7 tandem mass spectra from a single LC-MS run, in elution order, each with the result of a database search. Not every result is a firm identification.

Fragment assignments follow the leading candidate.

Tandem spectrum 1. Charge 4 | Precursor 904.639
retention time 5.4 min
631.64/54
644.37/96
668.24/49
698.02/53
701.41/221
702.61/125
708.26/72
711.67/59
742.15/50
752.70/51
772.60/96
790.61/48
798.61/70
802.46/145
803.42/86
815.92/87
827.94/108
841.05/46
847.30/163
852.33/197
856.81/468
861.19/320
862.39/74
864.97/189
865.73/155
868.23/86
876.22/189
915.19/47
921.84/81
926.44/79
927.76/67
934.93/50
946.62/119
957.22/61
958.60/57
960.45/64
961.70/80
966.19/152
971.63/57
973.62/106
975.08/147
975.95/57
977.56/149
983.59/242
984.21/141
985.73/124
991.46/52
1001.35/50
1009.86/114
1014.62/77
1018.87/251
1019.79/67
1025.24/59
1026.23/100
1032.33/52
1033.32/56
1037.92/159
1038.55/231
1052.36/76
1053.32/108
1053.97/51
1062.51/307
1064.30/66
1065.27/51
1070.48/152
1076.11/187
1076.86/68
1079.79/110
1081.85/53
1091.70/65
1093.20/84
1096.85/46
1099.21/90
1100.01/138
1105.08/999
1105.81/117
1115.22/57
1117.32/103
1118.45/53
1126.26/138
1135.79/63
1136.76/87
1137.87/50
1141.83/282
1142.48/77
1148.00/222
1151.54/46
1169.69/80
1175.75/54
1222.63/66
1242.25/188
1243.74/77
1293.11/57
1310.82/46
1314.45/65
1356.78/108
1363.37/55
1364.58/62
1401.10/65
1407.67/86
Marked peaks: 644.37 is y5, 701.41 is y6, 772.60 is y15²⁺, 802.46 is y7, 803.42 is y7 13C, 852.33 is b8, 864.97 is y17²⁺, 946.62 is y18²⁺, 975.08 is y19²⁺, 1018.87 is y20²⁺, 1076.11 is y32³⁺, 1105.08 is b22²⁺ or y33³⁺, 1126.26 is y22²⁺, 1169.69 is y23²⁺, 1175.75 is y11, 1356.78 is b28²⁺, 1364.58 is b14
Possible identities:
1. SSQSNYGQHGSGSSQSSGYGQHGSSSGQTTGFGQHR as its M+1 isotope (85%)
Theoretical neutral mass: 3613.5187 Da
Species: Homo sapiens
Observed mass: 3614.527 Da (M+1 peak)

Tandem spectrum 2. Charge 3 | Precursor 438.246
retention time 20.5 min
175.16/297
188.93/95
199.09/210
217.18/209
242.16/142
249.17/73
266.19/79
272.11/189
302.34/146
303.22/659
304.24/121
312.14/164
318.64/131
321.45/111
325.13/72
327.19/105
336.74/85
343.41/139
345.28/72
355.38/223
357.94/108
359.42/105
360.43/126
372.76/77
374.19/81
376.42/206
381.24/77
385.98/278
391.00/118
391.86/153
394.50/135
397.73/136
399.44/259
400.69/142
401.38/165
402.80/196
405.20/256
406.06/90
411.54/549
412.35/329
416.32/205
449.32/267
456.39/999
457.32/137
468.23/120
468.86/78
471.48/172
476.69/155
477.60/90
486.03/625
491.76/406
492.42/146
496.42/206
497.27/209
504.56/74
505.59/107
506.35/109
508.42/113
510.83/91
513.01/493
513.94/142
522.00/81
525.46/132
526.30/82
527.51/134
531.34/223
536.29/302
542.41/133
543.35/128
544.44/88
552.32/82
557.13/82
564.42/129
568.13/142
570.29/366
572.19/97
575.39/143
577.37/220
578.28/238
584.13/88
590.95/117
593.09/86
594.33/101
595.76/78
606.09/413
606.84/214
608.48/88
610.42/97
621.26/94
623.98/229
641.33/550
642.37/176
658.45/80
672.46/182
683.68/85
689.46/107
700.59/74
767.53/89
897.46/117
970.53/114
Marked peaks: 175.16 is y1, 242.16 is b2, 303.22 is y2, 321.45 is y5²⁺, 325.13 is b3-H2O, 336.74 is b6²⁺, 385.98 is y6²⁺, 416.32 is y3, 449.32 is b8²⁺, 456.39 is b4, 457.32 is b4 13C, 486.03 is y8²⁺, 536.29 is y9²⁺, 570.29 is b10²⁺, 593.09 is y10²⁺, 641.33 is y5, 642.37 is y5 13C, 672.46 is b6, 897.46 is b8, 970.53 is y8
Possible identities:
1. KLTISEQN(-nh3)IQR (75%)
Observed mass: 1311.716 Da

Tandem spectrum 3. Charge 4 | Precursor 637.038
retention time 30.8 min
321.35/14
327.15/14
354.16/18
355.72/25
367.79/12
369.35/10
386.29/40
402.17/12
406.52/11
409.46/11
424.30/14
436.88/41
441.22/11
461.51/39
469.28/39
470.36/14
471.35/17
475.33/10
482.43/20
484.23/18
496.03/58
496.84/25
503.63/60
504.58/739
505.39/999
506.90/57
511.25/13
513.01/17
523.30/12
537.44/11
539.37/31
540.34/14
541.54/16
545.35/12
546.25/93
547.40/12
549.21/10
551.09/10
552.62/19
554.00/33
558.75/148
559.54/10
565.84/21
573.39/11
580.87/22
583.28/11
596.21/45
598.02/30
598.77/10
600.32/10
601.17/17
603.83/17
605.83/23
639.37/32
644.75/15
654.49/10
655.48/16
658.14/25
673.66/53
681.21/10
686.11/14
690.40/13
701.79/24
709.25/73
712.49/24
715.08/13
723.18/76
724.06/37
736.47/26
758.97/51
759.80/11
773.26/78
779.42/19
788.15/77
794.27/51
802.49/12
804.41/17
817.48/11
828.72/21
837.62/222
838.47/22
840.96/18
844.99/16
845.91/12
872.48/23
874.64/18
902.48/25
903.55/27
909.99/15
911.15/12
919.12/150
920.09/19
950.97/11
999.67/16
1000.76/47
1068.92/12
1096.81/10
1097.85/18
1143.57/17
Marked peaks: 386.29 is y3, 546.25 is y4, 547.40 is y4 13C, 558.75 is b14³⁺, 565.84 is b9²⁺, 709.25 is y5, 773.26 is b6, 837.62 is b14²⁺, 872.48 is y6, 919.12 is b15²⁺
Possible identities:
1. (fo)-EKTKEEYGHSEVVEYYC(cam)NPR (45%)
2. EKTK(fo)EEYGHSEVVEYYC(cam)NPR (5%)
3. EKT(fo)KEEYGHSEVVEYYC(cam)NPR (5%)
The site of the modification is ambiguous.
Observed mass: 2544.123 Da

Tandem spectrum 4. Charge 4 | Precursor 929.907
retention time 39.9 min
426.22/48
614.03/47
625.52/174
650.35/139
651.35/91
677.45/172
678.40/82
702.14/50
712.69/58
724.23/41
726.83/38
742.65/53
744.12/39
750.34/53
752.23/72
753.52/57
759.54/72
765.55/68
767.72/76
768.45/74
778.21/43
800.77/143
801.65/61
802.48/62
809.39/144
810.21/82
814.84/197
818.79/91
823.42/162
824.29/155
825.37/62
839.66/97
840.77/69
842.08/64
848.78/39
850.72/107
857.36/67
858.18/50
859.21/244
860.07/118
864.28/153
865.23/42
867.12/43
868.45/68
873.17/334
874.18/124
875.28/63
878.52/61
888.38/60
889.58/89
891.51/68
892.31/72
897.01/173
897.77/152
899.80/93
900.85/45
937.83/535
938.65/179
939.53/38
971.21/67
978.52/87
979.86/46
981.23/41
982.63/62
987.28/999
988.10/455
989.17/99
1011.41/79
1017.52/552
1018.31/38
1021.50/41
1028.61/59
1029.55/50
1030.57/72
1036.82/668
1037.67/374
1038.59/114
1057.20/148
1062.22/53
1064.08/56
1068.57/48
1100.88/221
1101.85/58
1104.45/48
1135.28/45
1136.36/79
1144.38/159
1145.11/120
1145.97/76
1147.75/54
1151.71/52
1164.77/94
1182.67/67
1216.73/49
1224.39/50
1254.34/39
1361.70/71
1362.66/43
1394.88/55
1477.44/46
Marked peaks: 625.52 is y16³⁺, 650.35 is b5-H2O, 823.42 is b14²⁺, 873.17 is b15²⁺, 897.01 is y24³⁺, 937.83 is y16²⁺, 987.28 is y17²⁺, 1017.52 is y27³⁺, 1036.82 is y18²⁺, 1100.88 is y19²⁺ or b19²⁺, 1144.38 is y20²⁺, 1361.70 is y12, 1362.66 is y12 13C
Possible identities:
1. C(pyrocam)VC(cam)KHPYTGPSC(cam)SQVVPVC(cam)RPNPC(cam)QNGATC(cam)SR (65%)
Observed mass: 3715.599 Da

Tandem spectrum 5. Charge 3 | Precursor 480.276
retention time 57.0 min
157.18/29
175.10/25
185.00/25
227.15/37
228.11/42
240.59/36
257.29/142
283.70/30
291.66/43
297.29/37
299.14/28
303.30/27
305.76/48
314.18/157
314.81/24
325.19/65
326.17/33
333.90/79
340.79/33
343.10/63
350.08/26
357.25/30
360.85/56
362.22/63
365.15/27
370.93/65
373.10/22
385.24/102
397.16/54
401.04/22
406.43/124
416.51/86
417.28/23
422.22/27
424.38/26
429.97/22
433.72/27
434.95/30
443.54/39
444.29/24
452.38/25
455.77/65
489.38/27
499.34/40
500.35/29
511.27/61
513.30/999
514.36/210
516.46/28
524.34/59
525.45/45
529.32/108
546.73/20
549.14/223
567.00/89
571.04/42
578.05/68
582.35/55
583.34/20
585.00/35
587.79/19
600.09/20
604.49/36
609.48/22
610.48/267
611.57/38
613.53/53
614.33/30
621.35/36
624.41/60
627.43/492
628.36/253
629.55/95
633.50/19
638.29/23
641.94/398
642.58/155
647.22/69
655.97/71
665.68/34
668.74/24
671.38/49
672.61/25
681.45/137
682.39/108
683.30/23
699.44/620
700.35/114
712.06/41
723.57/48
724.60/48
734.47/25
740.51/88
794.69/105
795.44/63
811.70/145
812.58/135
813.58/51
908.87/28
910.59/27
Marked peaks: 157.18 is b1, 257.29 is y4²⁺, 303.30 is y2, 325.19 is b3-H2O, 406.43 is y7²⁺, 416.51 is y3, 511.27 is b4-H2O, 513.30 is y4, 514.36 is y4 13C, 529.32 is b4, 549.14 is y9²⁺, 610.48 is y5-NH3, 611.57 is y5-NH3 13C, 627.43 is y5, 641.94 is y11²⁺, 681.45 is b6-H2O, 699.44 is b6, 700.35 is b6 13C, 740.51 is y6, 811.70 is y7, 910.59 is y8
Possible identities:
1. (fo)-KGEWVALNPLRK (90%)
Theoretical neutral mass: 1437.8092 Da
Species: Homo sapiens
Observed mass: 1437.806 Da

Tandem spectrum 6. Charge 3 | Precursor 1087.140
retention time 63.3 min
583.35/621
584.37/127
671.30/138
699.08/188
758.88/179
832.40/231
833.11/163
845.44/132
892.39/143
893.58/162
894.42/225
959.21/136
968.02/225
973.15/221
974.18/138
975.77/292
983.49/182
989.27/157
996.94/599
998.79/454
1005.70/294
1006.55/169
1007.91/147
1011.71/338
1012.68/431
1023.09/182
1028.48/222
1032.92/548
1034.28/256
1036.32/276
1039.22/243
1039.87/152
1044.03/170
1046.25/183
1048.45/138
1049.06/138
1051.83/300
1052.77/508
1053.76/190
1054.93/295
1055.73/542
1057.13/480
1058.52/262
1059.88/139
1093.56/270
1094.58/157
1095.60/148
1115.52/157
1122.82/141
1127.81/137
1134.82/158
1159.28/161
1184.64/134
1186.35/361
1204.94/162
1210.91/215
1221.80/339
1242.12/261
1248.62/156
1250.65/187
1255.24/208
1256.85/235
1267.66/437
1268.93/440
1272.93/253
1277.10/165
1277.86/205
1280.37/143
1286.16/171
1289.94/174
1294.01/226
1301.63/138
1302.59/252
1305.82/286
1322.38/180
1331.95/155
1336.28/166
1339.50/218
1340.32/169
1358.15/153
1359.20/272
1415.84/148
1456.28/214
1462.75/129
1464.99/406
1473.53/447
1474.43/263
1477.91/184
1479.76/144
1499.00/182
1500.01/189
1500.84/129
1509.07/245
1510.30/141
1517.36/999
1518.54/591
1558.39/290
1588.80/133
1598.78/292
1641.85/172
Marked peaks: 583.35 is y4, 584.37 is y4 13C, 892.39 is y7, 996.94 is y19²⁺, 1011.71 is y29³⁺, 1032.92 is y20²⁺, 1093.56 is y10, 1094.58 is y10 13C, 1127.81 is b22²⁺, 1184.64 is b24²⁺, 1186.35 is y23²⁺, 1221.80 is y24²⁺, 1267.66 is b12, 1301.63 is y25²⁺, 1358.15 is y26²⁺, 1473.53 is y28²⁺
Possible identities:
1. VQSTELC(cam)AGHLAGGTDSC(cam)QGDSGGPLVC(cam)FEK with a sodium ion in place of a proton (+21.982 Da); the site is not settled (40%)
Observed mass: 3258.398 Da

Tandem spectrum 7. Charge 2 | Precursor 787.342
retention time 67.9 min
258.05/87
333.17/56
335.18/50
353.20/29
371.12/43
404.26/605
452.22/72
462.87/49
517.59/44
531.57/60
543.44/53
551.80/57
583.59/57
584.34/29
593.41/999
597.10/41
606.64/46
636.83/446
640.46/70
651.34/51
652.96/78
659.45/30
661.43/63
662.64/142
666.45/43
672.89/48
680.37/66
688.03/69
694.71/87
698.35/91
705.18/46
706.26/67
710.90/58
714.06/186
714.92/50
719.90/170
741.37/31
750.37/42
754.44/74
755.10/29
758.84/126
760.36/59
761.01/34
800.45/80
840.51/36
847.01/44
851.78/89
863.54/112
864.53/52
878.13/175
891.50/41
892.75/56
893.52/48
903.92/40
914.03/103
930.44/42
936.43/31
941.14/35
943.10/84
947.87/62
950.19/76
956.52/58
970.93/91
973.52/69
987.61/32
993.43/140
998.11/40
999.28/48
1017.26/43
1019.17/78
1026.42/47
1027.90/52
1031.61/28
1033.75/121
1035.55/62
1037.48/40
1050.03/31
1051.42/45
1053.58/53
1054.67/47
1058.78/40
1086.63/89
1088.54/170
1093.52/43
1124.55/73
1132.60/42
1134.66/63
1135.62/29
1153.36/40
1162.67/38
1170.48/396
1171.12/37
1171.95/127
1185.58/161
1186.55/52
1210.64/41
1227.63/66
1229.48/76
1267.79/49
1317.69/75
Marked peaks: 371.12 is b3-H2O, 404.26 is y3, 593.41 is y10²⁺, 636.83 is y11²⁺, 863.54 is y7, 864.53 is y7 13C, 973.52 is y8-H2O, 1088.54 is y9, 1170.48 is b10, 1185.58 is y10, 1186.55 is y10 13C
Possible identities:
1. (fo)-WSSPPQC(cam)EGLPC(cam)K (85%)
Theoretical neutral mass: 1572.6701 Da
Species: Homo sapiens
Observed mass: 1572.669 Da

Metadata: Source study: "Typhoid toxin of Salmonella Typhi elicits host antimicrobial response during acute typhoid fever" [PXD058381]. Taxon: Homo sapiens. Plasma immunodepleted of 14 abundant proteins (MARS-14), acetone precipitated, S-Trap trypsin digestion; nanoLC (125 min gradient, C18) on Orbitrap Elite, label-free quantification with MaxQuant. The sample: material: blood plasma, immunodepleted of 14 abundant proteins. The proteins underwent trypsin digestion. Acquisition: CID on LTQ Orbitrap Elite. Expect fragment mass errors of up to 0.5 m/z.